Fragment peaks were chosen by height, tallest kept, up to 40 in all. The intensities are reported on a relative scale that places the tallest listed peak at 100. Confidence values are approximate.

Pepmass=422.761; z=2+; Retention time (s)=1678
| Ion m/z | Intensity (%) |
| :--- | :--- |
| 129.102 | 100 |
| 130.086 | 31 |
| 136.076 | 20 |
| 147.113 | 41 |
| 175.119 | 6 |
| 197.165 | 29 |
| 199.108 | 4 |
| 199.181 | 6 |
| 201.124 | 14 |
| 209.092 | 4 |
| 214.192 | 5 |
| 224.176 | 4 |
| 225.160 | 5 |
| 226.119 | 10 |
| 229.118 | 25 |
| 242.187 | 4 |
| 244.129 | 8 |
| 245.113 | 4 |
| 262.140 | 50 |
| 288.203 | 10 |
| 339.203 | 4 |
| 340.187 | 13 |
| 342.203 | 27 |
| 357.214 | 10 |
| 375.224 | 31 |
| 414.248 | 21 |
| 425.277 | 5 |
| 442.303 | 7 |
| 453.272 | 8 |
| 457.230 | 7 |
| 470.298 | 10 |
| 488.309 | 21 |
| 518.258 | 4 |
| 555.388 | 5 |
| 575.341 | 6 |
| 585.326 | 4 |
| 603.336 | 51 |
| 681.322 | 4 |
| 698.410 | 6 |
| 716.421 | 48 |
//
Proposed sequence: KIDILDK - 0.70 / KLDIIDK - 0.25
I/L variants: identical fragment masses.
Peak annotations, taking the likeliest candidate:
129.102 y1-H2O
130.086 y1-NH3
147.113 y1
201.124 internal ID-CO
214.192 a2
224.176 b2-H2O
225.160 b2-NH3
229.118 internal ID
242.187 b2
244.129 y2-H2O
245.113 y2-NH3
262.140 y2
339.203 b3-H2O
340.187 b3-NH3
342.203 internal IDI
357.214 b3
375.224 y3
414.248 parent-NH3^2+
442.303 a4
453.272 b4-NH3
457.230 internal DILD
470.298 b4
488.309 y4
585.326 y5-H2O
603.336 y5
698.410 b6
716.421 y6

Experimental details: Organisms in this study: Sulfurospirillum multivorans and Sulfurospirillum cavolei NBRC 109482. The sample: material: cells; extract: crude extract, short SDS gel cleanup. Enzymatic digestion was performed using trypsin. Acquisition: HCD on Orbitrap Fusion.